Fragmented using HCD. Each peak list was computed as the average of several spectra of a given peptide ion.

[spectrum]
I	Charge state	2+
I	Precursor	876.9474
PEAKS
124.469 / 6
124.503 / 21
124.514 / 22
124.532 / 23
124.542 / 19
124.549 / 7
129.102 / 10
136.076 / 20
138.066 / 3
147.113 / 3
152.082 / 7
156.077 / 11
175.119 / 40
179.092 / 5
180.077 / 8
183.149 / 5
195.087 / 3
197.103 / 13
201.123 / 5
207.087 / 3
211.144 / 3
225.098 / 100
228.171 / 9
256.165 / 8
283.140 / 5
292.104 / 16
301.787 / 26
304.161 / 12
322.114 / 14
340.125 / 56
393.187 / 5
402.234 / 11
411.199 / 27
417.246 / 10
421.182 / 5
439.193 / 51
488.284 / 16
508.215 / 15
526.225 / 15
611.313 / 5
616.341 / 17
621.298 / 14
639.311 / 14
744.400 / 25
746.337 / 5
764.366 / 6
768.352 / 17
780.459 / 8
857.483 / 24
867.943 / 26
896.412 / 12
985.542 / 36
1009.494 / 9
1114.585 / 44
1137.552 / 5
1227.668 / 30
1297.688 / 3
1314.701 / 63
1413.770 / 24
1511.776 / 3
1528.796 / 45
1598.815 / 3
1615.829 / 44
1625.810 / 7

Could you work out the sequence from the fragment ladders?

The precursor's neutral mass is 1751.880 Da, given m/z 876.9474 and charge 2+.

y ions: C-terminus first, starting mass water plus a proton (19.018):
y1 175.119: +156.101 = R
y2 304.161: +129.042 = E
y3 417.246: +113.085 = L/I
y4 488.284: +71.038 = A
y5 616.341: +128.057 = Q
y6 744.400: +128.059 = Q
y7 857.483: +113.083 = L/I
y8 985.542: +128.059 = Q
y9 1114.585: +129.043 = E
y10 1227.668: +113.083 = L/I
y11 1314.701: +87.033 = S
y12 1413.770: +99.069 = V
y13 1528.796: +115.026 = D
y14 1615.829: +87.033 = S
From the final y ion to the whole peptide (MH+): 137.06 = H

b ladder as read from the N-terminus, with a proton (1.007) as the base:
b2 225.098: +224.091 = a gap that could be H + S
b3 340.125: +115.027 = D
b4 439.193: +99.068 = V
b5 526.225: +87.032 = S
b6 639.311: +113.086 = L/I
b7 768.352: +129.041 = E
b8 896.412: +128.060 = Q
b9 1009.494: +113.082 = L/I
b10 1137.552: +128.058 = Q

Match = HSDVSLEQLQQALER, mass (calc.) = 1751.880 Da. These steps cannot tell L from I.

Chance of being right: 99%
Peak labels: [(175.119, "y1"), (304.161, "y2"), (417.246, "y3"), (488.284, "y4"), (616.341, "y5"), (744.400, "y6"), (857.483, "y7"), (985.542, "y8"), (1114.585, "y9"), (1227.668, "y10"), (1314.701, "y11"), (1413.770, "y12"), (1528.796, "y13"), (1615.829, "y14"), (225.098, "b2"), (340.125, "b3"), (439.193, "b4"), (526.225, "b5"), (639.311, "b6"), (768.352, "b7"), (896.412, "b8"), (1009.494, "b9"), (1137.552, "b10"), (1511.776, "y13-NH3"), (1598.815, "y14-NH3"), (207.087, "b2-H2O"), (322.114, "b3-H2O"), (421.182, "b4-H2O"), (508.215, "b5-H2O"), (621.298, "b6-H2O"), (197.103, "a2"), (411.199, "a4"), (611.313, "a6"), (867.943, "precursor-H2O++"), (201.123, "internal SL")]